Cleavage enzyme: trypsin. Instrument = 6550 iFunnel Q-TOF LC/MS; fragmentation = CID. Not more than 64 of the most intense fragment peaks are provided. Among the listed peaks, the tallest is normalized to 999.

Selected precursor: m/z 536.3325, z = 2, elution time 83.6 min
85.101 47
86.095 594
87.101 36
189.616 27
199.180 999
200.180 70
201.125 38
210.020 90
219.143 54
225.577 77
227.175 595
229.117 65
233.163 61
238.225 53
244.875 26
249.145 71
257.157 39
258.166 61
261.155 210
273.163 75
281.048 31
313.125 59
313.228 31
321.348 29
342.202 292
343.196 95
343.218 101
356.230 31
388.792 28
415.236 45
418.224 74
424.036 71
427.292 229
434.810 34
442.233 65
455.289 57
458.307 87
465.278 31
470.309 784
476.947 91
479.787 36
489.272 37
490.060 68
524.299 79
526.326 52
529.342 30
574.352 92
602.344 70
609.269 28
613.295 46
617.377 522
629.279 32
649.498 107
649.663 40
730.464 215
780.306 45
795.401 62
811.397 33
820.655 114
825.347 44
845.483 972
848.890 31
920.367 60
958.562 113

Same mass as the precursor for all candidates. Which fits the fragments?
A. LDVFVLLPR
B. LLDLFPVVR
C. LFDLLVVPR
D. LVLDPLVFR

Answer: B, LLDLFPVVR.

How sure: firm
Peak assignments:
86.095 imm. L/I
199.180 a2
201.125 internal-LD-CO
227.175 b2
229.117 internal-LD
257.157 y2-NH3
342.202 b3
356.230 y3-NH3
427.292 a4
455.289 b4
470.309 y4
479.787 y8 2+
489.272 internal-LDLF
602.344 b5
617.377 y5
730.464 y6
845.483 y7
958.562 y8